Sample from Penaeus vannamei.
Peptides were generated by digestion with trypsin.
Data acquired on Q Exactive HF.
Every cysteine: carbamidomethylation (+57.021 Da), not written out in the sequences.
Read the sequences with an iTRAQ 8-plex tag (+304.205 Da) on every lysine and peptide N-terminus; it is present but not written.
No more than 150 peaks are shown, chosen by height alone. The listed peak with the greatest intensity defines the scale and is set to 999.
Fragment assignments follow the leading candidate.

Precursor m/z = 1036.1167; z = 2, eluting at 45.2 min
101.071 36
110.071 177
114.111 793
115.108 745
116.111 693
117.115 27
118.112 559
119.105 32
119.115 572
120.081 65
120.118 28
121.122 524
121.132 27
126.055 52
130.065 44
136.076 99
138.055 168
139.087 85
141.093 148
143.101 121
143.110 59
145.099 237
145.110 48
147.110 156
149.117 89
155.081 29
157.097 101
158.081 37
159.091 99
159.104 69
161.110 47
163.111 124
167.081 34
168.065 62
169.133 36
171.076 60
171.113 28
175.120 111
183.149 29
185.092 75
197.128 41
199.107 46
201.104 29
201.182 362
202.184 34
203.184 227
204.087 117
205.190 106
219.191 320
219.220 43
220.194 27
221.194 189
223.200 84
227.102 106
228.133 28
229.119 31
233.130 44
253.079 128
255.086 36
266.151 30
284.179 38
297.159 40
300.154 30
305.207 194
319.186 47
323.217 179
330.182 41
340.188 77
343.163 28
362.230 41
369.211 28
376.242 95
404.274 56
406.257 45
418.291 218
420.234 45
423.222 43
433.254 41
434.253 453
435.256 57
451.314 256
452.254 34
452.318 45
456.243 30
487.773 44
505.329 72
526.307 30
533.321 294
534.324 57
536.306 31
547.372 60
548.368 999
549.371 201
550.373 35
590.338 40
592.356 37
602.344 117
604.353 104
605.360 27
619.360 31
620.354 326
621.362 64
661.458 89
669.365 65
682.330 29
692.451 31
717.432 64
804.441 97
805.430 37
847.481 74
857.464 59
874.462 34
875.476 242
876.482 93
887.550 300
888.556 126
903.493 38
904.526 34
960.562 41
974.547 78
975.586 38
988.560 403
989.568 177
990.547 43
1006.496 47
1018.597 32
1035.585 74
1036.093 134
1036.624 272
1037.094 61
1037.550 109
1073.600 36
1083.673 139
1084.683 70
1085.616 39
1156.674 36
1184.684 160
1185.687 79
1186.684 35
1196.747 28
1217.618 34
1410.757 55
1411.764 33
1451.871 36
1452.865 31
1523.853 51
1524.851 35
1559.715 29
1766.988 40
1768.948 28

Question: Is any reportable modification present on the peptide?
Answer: No modifications to list.

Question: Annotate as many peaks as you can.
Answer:
114.11 → reporter
115.11 → reporter
116.11 → reporter
117.12 → reporter
118.11 → reporter
119.11 → reporter
119.12 → reporter
120.12 → reporter
121.12 → reporter
157.10 → int SP-CO
167.08 → int SP-H2O
169.13 → int PV-CO
185.09 → int SP
197.13 → int PV
199.11 → int PE-CO
227.10 → int PE
340.19 → int PEI
343.16 → int SPSA
369.21 → int PSAL
406.26 → a1
423.22 → int PVPE
434.25 → b1
435.26 → b1 isotope
451.31 → y1
452.32 → y1 isotope
505.33 → a2
533.32 → b2
534.32 → b2 isotope
536.31 → int PVPEI
548.37 → y2
549.37 → y2 isotope
550.37 → y2 2nd isotope
592.36 → a3
602.34 → b3-H2O
620.35 → b3
621.36 → b3 isotope
661.46 → y3
717.43 → y11-H2O^2+
804.44 → b5
847.48 → a6
857.46 → b6-H2O
875.48 → b6
876.48 → b6 isotope
887.55 → y5
888.56 → y5 isotope
960.56 → a7
988.56 → b7
989.57 → b7 isotope
1083.67 → y7
1084.68 → y7 isotope
1085.62 → b8
1184.68 → b9
1185.69 → b9 isotope
1186.68 → b9 2nd isotope
1196.75 → y8
1410.76 → b11
1411.76 → b11 isotope
1451.87 → y11
1452.87 → y11 isotope
1523.85 → b12
1524.85 → b12 isotope

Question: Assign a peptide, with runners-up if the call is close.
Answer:
- EVSPSALPVPEIPK [99%]

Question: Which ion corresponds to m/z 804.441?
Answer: The peak at m/z 804.441 comes from b5, that is, the first 5 residues (EVSPS), charge 1+.

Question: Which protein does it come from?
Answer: U8 snoRNA-decapping enzyme (C7M84_011952, A0A3R7Q6I8), residues 8 to 21.

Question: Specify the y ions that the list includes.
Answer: y1, y2, y3, y5, y7, y8 and y11.

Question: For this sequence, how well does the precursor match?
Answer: The calculated m/z equals 1036.1166; accordingly, the error equals +0.1 ppm.